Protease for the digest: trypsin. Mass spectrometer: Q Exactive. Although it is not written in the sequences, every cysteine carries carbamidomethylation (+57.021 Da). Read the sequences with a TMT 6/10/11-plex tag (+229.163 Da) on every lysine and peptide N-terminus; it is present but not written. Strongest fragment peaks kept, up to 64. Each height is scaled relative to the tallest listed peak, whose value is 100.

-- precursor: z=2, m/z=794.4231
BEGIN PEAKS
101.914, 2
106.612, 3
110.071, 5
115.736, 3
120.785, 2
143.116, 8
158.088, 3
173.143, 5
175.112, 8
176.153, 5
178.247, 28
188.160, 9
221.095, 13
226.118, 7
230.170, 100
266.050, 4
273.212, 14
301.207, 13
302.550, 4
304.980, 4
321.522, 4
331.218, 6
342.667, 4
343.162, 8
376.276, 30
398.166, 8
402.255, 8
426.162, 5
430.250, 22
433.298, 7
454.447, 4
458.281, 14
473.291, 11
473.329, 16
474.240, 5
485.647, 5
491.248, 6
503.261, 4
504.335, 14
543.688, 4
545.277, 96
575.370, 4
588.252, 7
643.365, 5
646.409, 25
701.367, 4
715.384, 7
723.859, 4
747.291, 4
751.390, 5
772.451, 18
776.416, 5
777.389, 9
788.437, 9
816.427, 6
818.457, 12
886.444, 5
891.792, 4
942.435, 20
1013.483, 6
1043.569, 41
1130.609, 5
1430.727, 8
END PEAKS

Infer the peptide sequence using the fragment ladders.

The precursor appears at m/z 794.4231 with charge 2+; its neutral mass is 1586.832 Da.

y series read C-terminus first; origin at water plus a proton (19.018):
y1 376.276: +357.258 = K(+229.16)
y2 504.335: +128.059 = Q
y3 575.370: +71.035 = A
y4 646.409: +71.039 = A
y6 818.457: +172.048 = a gap that fits D + G (order open)
y8 1043.569: +225.112 = a gap that fits P + Q (order open)
From the last y ion to the whole peptide (MH+): 544.27 = a gap that fits E + W, after taking off the terminal +229.16 (order open)

Reading the b ions from the N-terminus, with a proton (1.007) as the start:
b1 301.207: +300.200 = A with the terminal +229.16
b2 430.250: +129.043 = E
b3 545.277: +115.027 = D
b? 942.435: +397.158 = residues left unassigned
b? 1013.483: +71.048 = A
What is left from the last b ion to MH+ less water: 556.35 = residues left unassigned

So far the sequence reads AED[gap 225.112][gap 172.048]AAQK, with masses in place of the unread parts.

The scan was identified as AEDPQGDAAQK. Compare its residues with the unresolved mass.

PQ weighs 225.111, for the gap of 225.112.
GD weighs 172.048, for the gap of 172.048.
Its calculated mass is 1586.831 Da, and the precursor gives 1586.832.

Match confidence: confident, 99%
Assigned peaks: 230.170 is cleaved tag, 545.277 is b3, 1043.569 is y8, 376.276 is y1, 646.409 is y4, 430.250 is b2, 942.435 is b7, 273.212 is a1, 504.335 is y2, 301.207 is b1, 818.457 is y6, 398.166 is int(DPQG), 402.255 is a2, 226.118 is int(PQ), 1013.483 is b8, 575.370 is y3